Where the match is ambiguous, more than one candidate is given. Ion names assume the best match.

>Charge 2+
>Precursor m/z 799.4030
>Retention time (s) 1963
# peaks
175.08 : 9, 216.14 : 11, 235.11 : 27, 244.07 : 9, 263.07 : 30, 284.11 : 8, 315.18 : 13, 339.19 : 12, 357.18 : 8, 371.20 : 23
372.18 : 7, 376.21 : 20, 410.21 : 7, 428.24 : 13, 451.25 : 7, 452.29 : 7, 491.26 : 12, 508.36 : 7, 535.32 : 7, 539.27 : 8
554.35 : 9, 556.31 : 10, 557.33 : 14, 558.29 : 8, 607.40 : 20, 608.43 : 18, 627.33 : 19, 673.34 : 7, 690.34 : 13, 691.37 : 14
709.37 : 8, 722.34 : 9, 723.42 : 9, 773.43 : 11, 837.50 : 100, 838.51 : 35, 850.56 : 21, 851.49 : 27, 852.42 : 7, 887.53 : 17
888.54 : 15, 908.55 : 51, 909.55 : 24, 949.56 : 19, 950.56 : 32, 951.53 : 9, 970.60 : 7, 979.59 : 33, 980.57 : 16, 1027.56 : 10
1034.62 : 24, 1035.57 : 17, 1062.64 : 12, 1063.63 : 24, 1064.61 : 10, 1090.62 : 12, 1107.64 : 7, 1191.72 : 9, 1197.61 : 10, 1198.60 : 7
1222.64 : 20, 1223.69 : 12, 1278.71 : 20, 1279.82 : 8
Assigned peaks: 235.11 [a2], 263.07 [b2], 284.11 [y2], 371.20 [y3], 372.18 [y3 isotope], 376.21 [b3], 428.24 [y4], 491.26 [b4], 539.27 [y5-NH3], 554.35 [y11 2+], 556.31 [y5], 627.33 [y6], 673.34 [b6-NH3], 690.34 [b6], 837.50 [y8], 838.51 [y8 isotope], 908.55 [y9], 909.55 [y9 isotope], 979.59 [y10], 980.57 [y10 isotope], 1090.62 [y11-NH3], 1107.64 [y11], 1222.64 [y12], 1223.69 [y12 isotope]
ID: DFLDQAAPLAQGSHK 99%
Elemental formula: C70H108N20O23
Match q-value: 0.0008
Observed mass: 1596.791 Da

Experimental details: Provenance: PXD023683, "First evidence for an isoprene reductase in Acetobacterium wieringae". Recorded for this sample: organism: enrichment culture (Acetobacterium wieringae and Comamonas sp.); material: cells; medium: H2/bicarbonate minimal medium; treatment: no isoprene; time: 10 days. The protease used was trypsin. The peptide ions were fragmented by HCD; the mass spectrometer was Orbitrap Fusion Lumos. Fragments were measured at unit resolution, so match them within 0.5 m/z.